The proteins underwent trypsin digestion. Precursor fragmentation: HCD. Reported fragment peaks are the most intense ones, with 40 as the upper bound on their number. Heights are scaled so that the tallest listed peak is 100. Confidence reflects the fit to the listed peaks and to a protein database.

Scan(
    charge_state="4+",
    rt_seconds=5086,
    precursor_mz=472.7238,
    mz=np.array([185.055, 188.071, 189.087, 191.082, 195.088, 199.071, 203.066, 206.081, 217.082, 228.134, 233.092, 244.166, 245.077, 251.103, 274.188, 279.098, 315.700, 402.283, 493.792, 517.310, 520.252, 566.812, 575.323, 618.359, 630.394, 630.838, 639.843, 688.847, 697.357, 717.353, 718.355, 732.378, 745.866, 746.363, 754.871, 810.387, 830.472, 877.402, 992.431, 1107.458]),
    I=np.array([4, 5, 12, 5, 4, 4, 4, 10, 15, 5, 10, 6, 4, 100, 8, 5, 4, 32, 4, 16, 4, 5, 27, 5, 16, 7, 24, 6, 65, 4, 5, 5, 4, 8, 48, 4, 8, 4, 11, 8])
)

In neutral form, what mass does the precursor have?
Result 1886.866 Da; calc: (m/z − 1.00728) × 4.

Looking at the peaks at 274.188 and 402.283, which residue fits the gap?
The residue matching the gap of 128.095 is lysine (K), residue mass 128.095.

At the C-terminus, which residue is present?
R (arginine).

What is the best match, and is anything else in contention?
DYTDDEYRAELDKVR (prob. 99%)

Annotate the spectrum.
189.09	internal-TD-CO
199.07	internal-TD-H2O
217.08	internal-TD
245.08	internal-DE
251.10	a2
274.19	y2
279.10	b2
315.70	y5^2
402.28	y3
493.79	y8^2
517.31	y4
520.25	internal-EYRA
566.81	y9-NH3^2
575.32	y9^2
630.39	y5
630.84	y10-H2O^2
639.84	y10^2
688.85	y11-NH3^2
697.36	y11^2
745.87	y12-H2O^2
746.36	y12-NH3^2
754.87	y12^2
830.47	y7

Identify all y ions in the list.
y2, y3, y4, y5, y7, y8, y9, y10, y11 and y12.

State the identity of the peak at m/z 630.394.
Ion y5 is the peak at m/z 630.394: the last 5 residues (LDKVR), charge 1+.

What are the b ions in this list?
b2.